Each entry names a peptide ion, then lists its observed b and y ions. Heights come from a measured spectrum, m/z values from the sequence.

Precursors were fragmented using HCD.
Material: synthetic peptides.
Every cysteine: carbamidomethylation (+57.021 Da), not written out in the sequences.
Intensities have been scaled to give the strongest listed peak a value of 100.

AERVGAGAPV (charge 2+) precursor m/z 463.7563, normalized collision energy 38
118.0863; 1 (y1)
201.0870; 2 (b2)
215.1390; 100 (y2)
286.1761; 1 (y3)
357.1881; 6 (b3)
456.2565; 1 (b4)
513.2780; 2 (b5)
584.3151; 3 (b6)
641.3365; 30 (b7)
712.3737; 34 (b8)
726.4257; 1 (y8)

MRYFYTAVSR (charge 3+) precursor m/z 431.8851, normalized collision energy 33
175.1190; 23 (y1)
262.1510; 16 (y2)
288.1489; 9 (b2)
361.2194; 31 (y3)
432.2565; 100 (y4)
451.2122; 8 (b3)
533.3042; 25 (y5)
598.2806; 31 (b4)
696.3675; 2 (y6)
761.3439; 11 (b5)
862.3916; 2 (b6)

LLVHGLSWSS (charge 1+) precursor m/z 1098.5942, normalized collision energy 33
227.1754; 29 (b2)
463.3027; 55 (b4)
520.3242; 100 (b5)
633.4083; 42 (b6)
720.4403; 34 (b7)
773.3577; 69 (y7)
872.4261; 12 (y8)
906.5196; 8 (b8)
993.5516; 15 (b9)